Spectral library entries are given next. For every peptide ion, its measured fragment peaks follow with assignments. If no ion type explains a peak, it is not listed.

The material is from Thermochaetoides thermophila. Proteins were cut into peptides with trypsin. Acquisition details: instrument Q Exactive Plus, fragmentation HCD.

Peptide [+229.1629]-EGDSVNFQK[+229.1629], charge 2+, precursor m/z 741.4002
• Peak: 230.17, Intensity: 100 <cleaved tag>
• Peak: 331.22, Intensity: 9 <a1>
• Peak: 359.21, Intensity: 21 <b1>
• Peak: 376.27, Intensity: 25 <y1>
• Peak: 504.33, Intensity: 10 <y2>
• Peak: 531.26, Intensity: 41 <b3>
• Peak: 618.29, Intensity: 9 <b4>
• Peak: 732.40, Intensity: 32 <parent-H2O^2>
• Peak: 765.44, Intensity: 13 <y4>
• Peak: 831.40, Intensity: 16 <b6>
• Peak: 951.54, Intensity: 30 <y6>
• Peak: 978.47, Intensity: 9 <b7>
• Peak: 1106.53, Intensity: 13 <b8>
• Peak: 1123.59, Intensity: 14 <y8>
How sure: firm

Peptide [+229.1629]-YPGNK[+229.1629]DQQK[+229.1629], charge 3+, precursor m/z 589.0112
• Peak: 230.17, Intensity: 41 <cleaved tag>
• Peak: 365.24, Intensity: 14 <a1>
• Peak: 376.27, Intensity: 10 <y1>
• Peak: 393.23, Intensity: 35 <b1>
• Peak: 567.32, Intensity: 31 <b6^2>
• Peak: 583.34, Intensity: 20 <parent-NH3^3>
• Peak: 631.35, Intensity: 5 <b7^2>
• Peak: 632.39, Intensity: 18 <y3>
• Peak: 678.39, Intensity: 5 <y8-NH3^2>
• Peak: 686.90, Intensity: 100 <y8^2>
• Peak: 741.41, Intensity: 5 <internal-PGNK[+229.1629]D>
• Peak: 747.42, Intensity: 6 <y4>
How sure: firm

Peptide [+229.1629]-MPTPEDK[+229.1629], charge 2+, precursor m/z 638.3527
• Peak: 230.17, Intensity: 70 <cleaved tag>
• Peak: 333.21, Intensity: 30 <a1>
• Peak: 359.20, Intensity: 8 <y4^2>
• Peak: 361.21, Intensity: 70 <b1>
• Peak: 376.27, Intensity: 51 <y1>
• Peak: 491.30, Intensity: 9 <y2>
• Peak: 559.31, Intensity: 13 <b3>
• Peak: 717.40, Intensity: 48 <y4>
• Peak: 818.45, Intensity: 7 <y5>
• Peak: 900.43, Intensity: 17 <b6>
• Peak: 915.50, Intensity: 100 <y6>
How sure: firm

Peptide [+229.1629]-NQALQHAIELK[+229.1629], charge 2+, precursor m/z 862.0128
• Peak: 230.17, Intensity: 66 <cleaved tag>
• Peak: 344.21, Intensity: 31 <b1>
• Peak: 376.27, Intensity: 60 <y1>
• Peak: 444.28, Intensity: 11 <a2>
• Peak: 472.27, Intensity: 45 <b2>
• Peak: 489.36, Intensity: 55 <y2>
• Peak: 496.78, Intensity: 15 <b7^2>
• Peak: 515.31, Intensity: 14 <a3>
• Peak: 543.31, Intensity: 66 <b3>
• Peak: 617.84, Intensity: 14 <b9^2>
• Peak: 618.40, Intensity: 55 <y3>
• Peak: 628.40, Intensity: 16 <a4>
• Peak: 656.39, Intensity: 68 <b4>
• Peak: 731.48, Intensity: 54 <y4>
• Peak: 756.46, Intensity: 18 <a5>
• Peak: 784.45, Intensity: 100 <b5>
• Peak: 802.52, Intensity: 83 <y5>
• Peak: 853.01, Intensity: 32 <parent-H2O^2>
• Peak: 853.50, Intensity: 95 <parent-NH3^2>
• Peak: 893.51, Intensity: 18 <a6>
• Peak: 921.51, Intensity: 69 <b6>
• Peak: 939.58, Intensity: 95 <y6>
• Peak: 992.54, Intensity: 57 <b7>
• Peak: 1050.61, Intensity: 14 <y7-NH3>
• Peak: 1067.64, Intensity: 41 <y7>
• Peak: 1105.63, Intensity: 38 <b8>
• Peak: 1180.72, Intensity: 31 <y8>
• Peak: 1234.67, Intensity: 41 <b9>
• Peak: 1251.76, Intensity: 23 <y9>
• Peak: 1347.75, Intensity: 25 <b10>
• Peak: 1379.82, Intensity: 11 <y10>
How sure: firm